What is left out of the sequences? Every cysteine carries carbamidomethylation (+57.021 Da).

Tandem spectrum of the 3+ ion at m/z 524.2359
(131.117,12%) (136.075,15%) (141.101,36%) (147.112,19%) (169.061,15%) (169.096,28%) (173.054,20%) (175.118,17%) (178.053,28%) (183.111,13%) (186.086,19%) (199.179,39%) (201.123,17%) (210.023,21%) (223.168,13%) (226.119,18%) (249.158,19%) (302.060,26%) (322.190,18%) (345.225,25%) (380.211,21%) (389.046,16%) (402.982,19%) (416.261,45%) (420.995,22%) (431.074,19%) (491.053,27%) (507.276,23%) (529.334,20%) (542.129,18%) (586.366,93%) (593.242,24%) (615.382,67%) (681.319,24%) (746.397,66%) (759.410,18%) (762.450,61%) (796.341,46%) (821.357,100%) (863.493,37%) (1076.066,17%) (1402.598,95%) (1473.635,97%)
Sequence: PAGFNCKDETEFR
Match probability: 99%
Formula: C67H99N19O23S; Monoisotopic mass: 1569.6882 Da; Bond coverage: 7 of 12; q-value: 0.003; Source protein: RNA transcription, translation and transport factor protein (RTRAF, Q9Y224); Location: 14-26; Observed mass: 1569.686 Da
Matched peaks: y1 175.118 | y2 322.190 | y5 681.319 | y6 796.341 | y11 1402.598 | y12 1473.635 | b2 169.096 | b3 226.119 | a2 141.101

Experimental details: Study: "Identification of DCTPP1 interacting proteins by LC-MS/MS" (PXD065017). Derived from Homo sapiens. The sample: strain: HTR-8/SVneo; material: cell lysate; treatment: anti-HA immunoprecipitation; extract: anti-HA immunoprecipitate, in-gel tryptic digest. The proteins underwent trypsin digestion. The instrument was Orbitrap Eclipse. Fragment m/z values are singly charged equivalents where a charge could be assigned, and as recorded otherwise.